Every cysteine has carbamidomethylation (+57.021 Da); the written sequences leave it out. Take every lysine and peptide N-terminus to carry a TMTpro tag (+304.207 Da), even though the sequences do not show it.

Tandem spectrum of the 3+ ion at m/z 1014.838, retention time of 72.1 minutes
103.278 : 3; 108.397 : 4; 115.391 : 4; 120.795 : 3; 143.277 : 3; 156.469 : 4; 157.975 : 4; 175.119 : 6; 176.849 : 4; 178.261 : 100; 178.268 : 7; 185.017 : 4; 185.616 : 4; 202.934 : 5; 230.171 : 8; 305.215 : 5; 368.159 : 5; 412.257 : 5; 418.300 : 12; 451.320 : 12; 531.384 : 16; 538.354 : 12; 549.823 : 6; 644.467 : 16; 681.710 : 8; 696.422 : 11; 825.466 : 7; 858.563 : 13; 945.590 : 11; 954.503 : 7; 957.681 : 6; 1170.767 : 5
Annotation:
| m/z | ion |
|---|---|
| 305.215 | intact tag |
| 418.300 | b1 |
| 451.320 | y1 |
| 531.384 | b2 |
| 538.354 | y2 |
| 644.467 | b3 |
| 696.422 | y4 |
| 825.466 | y5 |
| 858.563 | b5 |
| 945.590 | b6 |
| 954.503 | y6 |
Top candidate: ILLVDSPGMGDGEDEQQEEGTSK
Match probability: 90%
PTMs: only the fixed ones | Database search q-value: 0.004 | Source protein: General transcription factor 3C polypeptide 4 (Gtf3c4, Q8BMQ2) | Location: 602-624 | Organism: Mus musculus

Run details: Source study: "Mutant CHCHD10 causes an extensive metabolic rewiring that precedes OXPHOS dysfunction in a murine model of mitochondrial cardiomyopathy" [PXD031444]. The sample was obtained from Mus musculus. Sample details: material: heart. The peptides result from digestion with trypsin. Fragment spectra were generated by HCD and measured on Orbitrap Fusion Lumos.